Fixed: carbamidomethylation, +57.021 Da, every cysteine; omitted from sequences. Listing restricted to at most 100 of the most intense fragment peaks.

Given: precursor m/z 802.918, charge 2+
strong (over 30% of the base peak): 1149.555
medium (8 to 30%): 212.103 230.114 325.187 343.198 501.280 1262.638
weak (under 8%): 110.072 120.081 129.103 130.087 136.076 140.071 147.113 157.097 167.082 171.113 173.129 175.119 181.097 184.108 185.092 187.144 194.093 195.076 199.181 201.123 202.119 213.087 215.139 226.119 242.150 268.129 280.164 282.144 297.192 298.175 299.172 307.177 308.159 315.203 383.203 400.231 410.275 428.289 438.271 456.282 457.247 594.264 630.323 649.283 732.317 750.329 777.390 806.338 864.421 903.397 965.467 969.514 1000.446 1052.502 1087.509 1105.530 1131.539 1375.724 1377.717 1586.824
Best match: QTLLPSTSFETPQR
Reliability: high
Mods: none
Calculated mass: 1603.8206 Da
Bond coverage: 11 of 13
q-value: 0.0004
Order not shown by the fragments: Q1-T2, P12-Q13
Ions assigned:
  175.119 y1
  400.231 y3
  501.280 y4
  630.323 y5
  777.390 y6
  864.421 y7
  965.467 y8
  1052.502 y9
  1149.555 y10
  1262.638 y11
  1375.724 y12
  230.114 b2
  343.198 b3
  456.282 b4
  383.203 y3-NH3
  1131.539 y10-H2O
  212.103 b2-H2O
  213.087 b2-NH3
  325.187 b3-H2O
  438.271 b4-H2O
  202.119 a2
  315.203 a3
  428.289 a4
  157.097 int. PS-CO
  167.082 int. PS-H2O
  185.092 int. PS
  187.144 int. TL-CO
  215.139 int. TL
  226.119 int. PQ
  280.164 int. LPS-H2O
  298.175 int. LPS
  649.283 int. PSTSFE
  120.081 immonium F

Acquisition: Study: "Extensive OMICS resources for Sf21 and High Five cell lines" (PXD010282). The study covers Spodoptera frugiperda and Trichoplusia ni. Sample details: strain: Sf21; material: cells; extract: tryptic peptides, high pH reversed-phase prefractionated; method: MaxQuant Andromeda peak list, HCD FTMS. The protease here was trypsin. Peaks come from MaxQuant's processed lists, in which most multiply charged fragments are given as 1+.